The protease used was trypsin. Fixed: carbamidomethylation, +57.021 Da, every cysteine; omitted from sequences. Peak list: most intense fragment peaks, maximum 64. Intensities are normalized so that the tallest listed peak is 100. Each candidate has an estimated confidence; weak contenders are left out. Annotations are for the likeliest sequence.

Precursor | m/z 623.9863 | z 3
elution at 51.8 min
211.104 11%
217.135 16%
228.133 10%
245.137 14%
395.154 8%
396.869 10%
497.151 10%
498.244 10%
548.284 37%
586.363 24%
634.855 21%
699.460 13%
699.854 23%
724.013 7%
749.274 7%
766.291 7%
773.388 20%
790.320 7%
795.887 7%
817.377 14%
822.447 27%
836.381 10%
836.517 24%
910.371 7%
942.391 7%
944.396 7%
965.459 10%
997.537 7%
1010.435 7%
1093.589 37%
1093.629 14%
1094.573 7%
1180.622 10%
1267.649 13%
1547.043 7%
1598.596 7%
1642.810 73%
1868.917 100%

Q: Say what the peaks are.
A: {"586.363": "y5", "699.460": "y6 +I", "836.517": "y7 +H", "1093.589": "y9 +PC", "1180.622": "y10 +S", "1267.649": "y11 +S", "699.854": "y12++ +M", "773.388": "y13++ +F", "1642.810": "y14 +P", "228.133": "b2 +IN", "211.104": "b2-NH3"}

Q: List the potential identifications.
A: INPFMSSPCHIQVIAR
Certainty: 0.99

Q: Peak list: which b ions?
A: b2.

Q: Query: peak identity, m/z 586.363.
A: That peak, m/z 586.363, is y5: the last 5 residues (QVIAR), charge 1+.